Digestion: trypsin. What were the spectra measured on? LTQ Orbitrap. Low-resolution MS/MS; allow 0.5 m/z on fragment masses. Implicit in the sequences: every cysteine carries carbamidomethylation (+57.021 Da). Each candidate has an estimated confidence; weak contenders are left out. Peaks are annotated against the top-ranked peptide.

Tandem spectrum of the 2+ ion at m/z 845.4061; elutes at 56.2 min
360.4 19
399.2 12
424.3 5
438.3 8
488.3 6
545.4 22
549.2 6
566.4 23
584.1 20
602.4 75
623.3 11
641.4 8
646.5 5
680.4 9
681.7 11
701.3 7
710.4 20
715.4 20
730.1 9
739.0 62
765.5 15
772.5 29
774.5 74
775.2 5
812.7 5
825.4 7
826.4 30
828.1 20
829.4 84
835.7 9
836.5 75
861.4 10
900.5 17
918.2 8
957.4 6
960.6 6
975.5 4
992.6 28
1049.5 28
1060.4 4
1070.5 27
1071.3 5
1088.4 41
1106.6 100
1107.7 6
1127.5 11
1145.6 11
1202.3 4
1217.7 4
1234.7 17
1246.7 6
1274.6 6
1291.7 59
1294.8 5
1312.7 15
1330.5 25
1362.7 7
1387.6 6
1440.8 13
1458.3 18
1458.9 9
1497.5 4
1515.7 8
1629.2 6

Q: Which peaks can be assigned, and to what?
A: y4 = 360.4; b6 = 399.2; b7-H2O = 438.3; y5 = 488.3; y6 = 545.4; b8-H2O = 566.4; b8 = 584.1; y7 = 602.4; b9-H2O = 623.3; b9 = 641.4; y15^2 = 646.5; b10-H2O = 680.4; y16^2 = 681.7; y17^2 = 710.4; y8 = 715.4; y18^2 = 739.0; y9 = 772.5; y19^2 = 774.5; y10 = 829.4; precursor-H2O^2 = 836.5; b11 = 861.4; b12-H2O = 900.5; b12 = 918.2; b13-H2O = 957.4; y11 = 992.6; y12 = 1049.5; b14-H2O = 1070.5; b14 = 1088.4; y13 = 1106.6; y13 M+1 = 1107.7; b15-H2O = 1127.5; b15 = 1145.6; y14-NH3 = 1217.7; y14 = 1234.7; y15-NH3 = 1274.6; y15 = 1291.7; b17-H2O = 1312.7; b17 = 1330.5; y16 = 1362.7; b18 = 1387.6; b19-H2O = 1440.8; b19 = 1458.9; b20 = 1515.7

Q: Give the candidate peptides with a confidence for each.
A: AAAGGAGQGGYGGLGGQGAGR, probability 99%

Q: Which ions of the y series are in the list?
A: y4, y5, y6, y7, y8, y9, y10, y11, y12, y13, y14, y15, y16, y17, y18 and y19.

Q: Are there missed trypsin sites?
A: There are none.

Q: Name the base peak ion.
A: m/z 1106.6 is assigned as y13, that is, the last 13 residues (GGYGGLGGQGAGR), charge 1+.

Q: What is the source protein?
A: Major ampullate spidroin 1A variant 3 (MaSp1A3, A0A8X7BJJ3), residues 275 to 295; number of other genes with the same peptide: 3.